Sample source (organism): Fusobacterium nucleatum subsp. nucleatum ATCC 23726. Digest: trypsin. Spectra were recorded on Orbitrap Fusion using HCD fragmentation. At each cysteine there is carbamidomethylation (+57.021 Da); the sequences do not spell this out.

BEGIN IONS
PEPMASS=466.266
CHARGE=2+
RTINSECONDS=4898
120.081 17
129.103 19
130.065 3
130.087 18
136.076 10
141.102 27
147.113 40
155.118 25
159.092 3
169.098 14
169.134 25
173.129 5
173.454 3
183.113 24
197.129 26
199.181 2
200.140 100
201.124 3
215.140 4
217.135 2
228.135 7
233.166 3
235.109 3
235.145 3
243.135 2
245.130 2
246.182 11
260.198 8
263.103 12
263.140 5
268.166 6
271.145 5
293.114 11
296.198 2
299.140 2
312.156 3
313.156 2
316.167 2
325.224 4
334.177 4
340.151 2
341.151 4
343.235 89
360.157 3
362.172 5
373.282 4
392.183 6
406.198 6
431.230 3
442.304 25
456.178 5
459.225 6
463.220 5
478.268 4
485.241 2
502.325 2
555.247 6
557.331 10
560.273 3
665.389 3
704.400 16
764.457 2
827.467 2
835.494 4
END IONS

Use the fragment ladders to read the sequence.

Precursor m/z 466.266 at 2+ works out to 930.517 Da neutral mass.

From the C-terminus, the y series, with water plus one proton (19.018) as its origin:
y1 147.113: +128.095 = K
y2 246.182: +99.069 = V
y3 343.235: +97.053 = P
y4 442.304: +99.069 = V
y5 557.331: +115.027 = D
y6 704.400: +147.069 = F
Subtracting the last y ion from MH+: 227.12 = a gap consistent with A + R, or L/I + N, or Q + V

So far the sequence reads {227.12}FDVPVK, with masses in place of the unread parts.

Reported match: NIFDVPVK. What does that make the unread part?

Gap 227.12 -> NI (227.127)
Total: 930.517 Da calculated, 930.517 Da from the precursor.

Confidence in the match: 99%
Assignments: 147.113 = y1, 246.182 = y2, 343.235 = y3, 442.304 = y4, 557.331 = y5, 704.400 = y6, 228.135 = b2, 129.103 = y1-H2O, 130.087 = y1-NH3, 325.224 = y3-H2O, 200.140 = a2, 169.134 = internal VP-CO, 197.129 = internal VP, 235.109 = internal FD-CO, 263.103 = internal FD, 296.198 = internal VPV, 312.156 = internal DVP, 362.172 = internal FDV, 459.225 = internal FDVP, 120.081 = immonium F